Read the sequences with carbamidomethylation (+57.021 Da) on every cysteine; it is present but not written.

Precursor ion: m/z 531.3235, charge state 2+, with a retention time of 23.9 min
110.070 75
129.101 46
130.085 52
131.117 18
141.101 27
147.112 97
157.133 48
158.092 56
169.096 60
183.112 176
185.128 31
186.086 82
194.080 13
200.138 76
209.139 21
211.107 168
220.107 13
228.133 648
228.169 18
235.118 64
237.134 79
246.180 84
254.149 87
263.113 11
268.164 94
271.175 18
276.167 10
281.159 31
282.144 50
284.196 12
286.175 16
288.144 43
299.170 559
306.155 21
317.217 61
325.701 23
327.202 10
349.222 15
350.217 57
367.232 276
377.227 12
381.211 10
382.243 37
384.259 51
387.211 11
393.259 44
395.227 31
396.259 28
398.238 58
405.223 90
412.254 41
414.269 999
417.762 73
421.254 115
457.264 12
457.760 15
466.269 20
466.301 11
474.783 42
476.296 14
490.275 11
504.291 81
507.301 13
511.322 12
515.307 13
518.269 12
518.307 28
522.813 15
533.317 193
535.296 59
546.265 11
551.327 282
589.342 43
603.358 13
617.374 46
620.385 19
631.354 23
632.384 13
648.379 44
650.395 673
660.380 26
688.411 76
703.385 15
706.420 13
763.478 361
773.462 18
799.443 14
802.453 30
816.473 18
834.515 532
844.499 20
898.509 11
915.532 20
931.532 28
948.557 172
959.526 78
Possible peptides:
* LNAIVHPAVK (very strong)
PTMs: none
Formula: C49H84N14O12
Cleavages seen: 9 of 9
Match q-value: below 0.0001
Measured neutral mass: 1060.632 Da
Order not fixed by the main ion series: none
Peak assignments: y4 (414.269) | y6 (650.395) | b2 (228.133) | b3 (299.170) | y8 (834.515) | y7 (763.478) | y5 (551.327) | y9 (948.557) | b2-NH3 (211.107) | int(AIVH) (421.254) | y1 (147.112) | int(PAV) (268.164) | int(VHPA) (405.223) | y2 (246.180) | int(NA) (186.086) | int(VH) (237.134) | a2 (200.138) | imm(H) (110.070) | y8^2 (417.762) | int(HP) (235.118) | y3 (317.217) | int(PA) (169.096) | int(NAIV) (398.238) | int(IVH) (350.217) | int(NA-CO) (158.092) | y1-NH3 (130.085) | a4 (384.259) | b3-NH3 (282.144) | int(AI-CO) (157.133) | y1-H2O (129.101) | b6 (648.379) | y9^2 (474.783) | b4 (412.254) | y7^2 (382.243) | b3-H2O (281.159) | int(AI) (185.128) | b4-NH3 (395.227) | y9-NH3 (931.532) | y4-H2O (396.259) | int(PA-CO) (141.101) | y6^2 (325.701) | b6-NH3 (631.354) | int(HPA) (306.155) | int(VH-CO) (209.139) | y9-NH3^2 (466.269) | b9 (915.532) | a6 (620.385) | a3 (271.175) | y2-H2O (228.169) | b8 (816.473) | precursor-NH3^2 (522.813) | b8-NH3 (799.443) | b5 (511.322) | int(AIV) (284.196) | b9-NH3 (898.509) | y5^2 (276.167)

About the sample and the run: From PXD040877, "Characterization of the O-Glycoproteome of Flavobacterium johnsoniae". The sample was prepared from Flavobacterium johnsoniae UW101. The sample: strain: UW101; material: soluble fraction; extract: SDS-PAGE gel bands, trypsin digest. Digestion of the proteins employed trypsin. Measurements were performed with Orbitrap Fusion Lumos as the instrument.